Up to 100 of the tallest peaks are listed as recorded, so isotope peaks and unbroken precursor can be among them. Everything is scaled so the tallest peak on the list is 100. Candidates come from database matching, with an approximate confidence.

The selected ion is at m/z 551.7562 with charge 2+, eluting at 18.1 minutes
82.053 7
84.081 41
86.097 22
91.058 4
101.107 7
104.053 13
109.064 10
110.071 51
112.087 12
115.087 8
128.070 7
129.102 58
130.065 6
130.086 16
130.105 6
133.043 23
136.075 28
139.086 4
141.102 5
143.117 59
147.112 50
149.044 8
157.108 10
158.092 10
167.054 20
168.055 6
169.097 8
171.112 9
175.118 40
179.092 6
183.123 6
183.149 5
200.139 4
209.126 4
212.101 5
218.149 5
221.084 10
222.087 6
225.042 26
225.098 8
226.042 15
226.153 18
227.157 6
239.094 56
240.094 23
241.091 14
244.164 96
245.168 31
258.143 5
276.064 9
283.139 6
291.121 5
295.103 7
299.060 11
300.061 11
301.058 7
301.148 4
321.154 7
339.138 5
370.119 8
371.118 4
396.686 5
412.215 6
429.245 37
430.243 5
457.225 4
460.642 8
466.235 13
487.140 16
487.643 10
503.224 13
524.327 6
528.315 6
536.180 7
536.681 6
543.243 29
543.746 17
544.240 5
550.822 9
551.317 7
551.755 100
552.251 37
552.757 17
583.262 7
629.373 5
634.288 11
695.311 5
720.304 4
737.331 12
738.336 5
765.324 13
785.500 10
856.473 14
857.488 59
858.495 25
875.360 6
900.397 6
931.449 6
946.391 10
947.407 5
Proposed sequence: RAYENMYR (prob. 90%)
Chemical formula: C47H71N15O14S
Error: -4.3 ppm
Intensity explained: 22%
Backbone bonds with an ion: 6 of 7
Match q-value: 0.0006
Source protein: Putative Peptidyl-prolyl cis-trans isomerase D (NITMOv2_0866, A0A0K2G8J9)
Location: 59-66
Precursor neutral mass: 1101.498 Da
Residues whose order the peaks leave open: Y3-E4
Fragment assignments: {"104.053": "Imm-M", "112.087": "Imm-R-NH3", "136.075": "Imm-Y", "157.108": "y1-H2O", "158.092": "y1-NH3", "175.118": "y1", "321.154": "y2-NH3", "503.224": "b4-NH3", "543.243": "precursor-NH3++", "543.746": "precursor-NH3++ isotope", "551.755": "precursor++", "583.262": "y4", "634.288": "b5", "737.331": "a6", "738.336": "a6 isotope", "765.324": "b6", "875.360": "y6", "946.391": "y7"}

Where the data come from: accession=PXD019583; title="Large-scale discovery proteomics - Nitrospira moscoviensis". Material from Nitrospira moscoviensis was analysed. Conditions of this sample: run type: fraction series; strain: M-1; genome: NZ_CP011801.1; material: cells; medium: NOB mineral salts medium with nitrite; setting: membrane bioreactor, steady state; extract: soluble protein fraction, high pH reversed-phase fractionated; fraction: high pH fraction 3. Enzyme used for proteolysis: trypsin. The mass spectrometer used for acquisition was Q Exactive.